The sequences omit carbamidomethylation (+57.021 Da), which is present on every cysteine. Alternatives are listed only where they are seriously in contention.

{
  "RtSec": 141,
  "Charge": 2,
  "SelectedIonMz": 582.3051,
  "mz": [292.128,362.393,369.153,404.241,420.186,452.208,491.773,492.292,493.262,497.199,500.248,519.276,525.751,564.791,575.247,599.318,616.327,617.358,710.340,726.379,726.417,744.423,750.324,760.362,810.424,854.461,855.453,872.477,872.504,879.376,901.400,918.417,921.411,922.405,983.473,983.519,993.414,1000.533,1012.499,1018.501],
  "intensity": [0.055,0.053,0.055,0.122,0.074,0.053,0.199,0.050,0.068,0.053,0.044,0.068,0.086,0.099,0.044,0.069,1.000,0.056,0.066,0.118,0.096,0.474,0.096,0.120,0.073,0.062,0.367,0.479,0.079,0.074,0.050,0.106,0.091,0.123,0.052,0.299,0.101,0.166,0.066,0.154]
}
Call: YQQKPDGTVK
Confidence: firm
Mods: none
Chemical formula: C51H82N14O17
Monoisotopic mass: 1162.5982 Da
Explained intensity: 59%
Cleavages seen: 6 of 9
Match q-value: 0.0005
Precursor neutral mass: 1162.596 Da
Termini: one end was not made by the enzyme
Peak assignments: 292.128 b2 | 420.186 b3 | 500.248 b9-H2O^2 | 519.276 y5 | 616.327 y6 | 726.417 y7-H2O | 744.423 y7 | 760.362 b6 | 855.453 y8-NH3 | 872.477 y8 | 901.400 b8-NH3 | 983.519 y9-NH3 | 1000.533 y9

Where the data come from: Species: Mus musculus. The sample: material: sperm; genotype: wild type; extract: urea lysate, trypsin digest. Proteolysis: trypsin. Data were collected on timsTOF Pro.